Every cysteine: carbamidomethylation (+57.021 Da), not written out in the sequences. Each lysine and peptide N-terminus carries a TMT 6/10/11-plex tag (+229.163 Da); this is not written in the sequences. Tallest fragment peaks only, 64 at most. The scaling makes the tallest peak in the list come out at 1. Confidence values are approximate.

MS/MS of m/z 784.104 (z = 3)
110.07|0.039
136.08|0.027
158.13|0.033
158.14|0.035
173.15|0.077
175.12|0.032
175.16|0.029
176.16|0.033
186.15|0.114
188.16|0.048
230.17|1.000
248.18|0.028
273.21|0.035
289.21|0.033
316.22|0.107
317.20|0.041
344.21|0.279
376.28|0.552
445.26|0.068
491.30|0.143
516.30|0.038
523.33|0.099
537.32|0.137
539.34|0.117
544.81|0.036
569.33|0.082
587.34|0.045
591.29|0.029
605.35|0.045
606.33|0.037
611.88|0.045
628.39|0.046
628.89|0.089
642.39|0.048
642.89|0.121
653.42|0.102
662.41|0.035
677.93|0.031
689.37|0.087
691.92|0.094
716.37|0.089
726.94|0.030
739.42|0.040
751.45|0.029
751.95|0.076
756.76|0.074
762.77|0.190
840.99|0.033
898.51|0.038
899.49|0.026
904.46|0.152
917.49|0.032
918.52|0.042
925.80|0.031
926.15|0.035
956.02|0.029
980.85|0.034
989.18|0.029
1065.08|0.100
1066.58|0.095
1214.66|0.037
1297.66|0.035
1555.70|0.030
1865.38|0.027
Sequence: SQAAEKPLVSQM[Oxidation]DDK - very high, 99%
Elemental formula: C92[13C]12H175N22[15N]3O33S; Monoisotopic mass: 2349.2818 Da; Cleavages seen: 11 of 14; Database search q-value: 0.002; Source protein: RNA exonuclease 4 (Rexo4, Q6PAQ4); Protein positions: 95-109; Neutral mass: 2349.290 Da; Residues the ladder does not order: P7-L8, S10-M12
Peak assignments: whole tag at 230.17; a1 at 289.21; b1 at 317.20; y1 at 376.28; b2 at 445.26; y2 at 491.30; b3 at 516.30; b6++ at 537.32; b4-H2O at 569.33; b4 at 587.34; y3 at 606.33; b8++ at 642.39; y4-CH4SO at 689.37; b9++ at 691.92; b5 at 716.37; b10-NH3++ at 726.94; prec-CH4SO+++ at 762.77; y6-CH4SO at 904.46

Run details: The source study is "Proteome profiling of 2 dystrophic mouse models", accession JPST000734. The biological material was derived from Mus musculus. Sample conditions: strain: C57BL/6 background; material: tibialis anterior muscle; health: mixed: healthy and Duchenne muscular dystrophy models; time: 80 weeks of age; multiplexed genotypes: wild type, mdx, mdx52 (3 mice each); fraction: IEF fraction 59. Proteolytic enzyme: trypsin. Spectra were acquired by HCD fragmentation; the instrument was Q Exactive.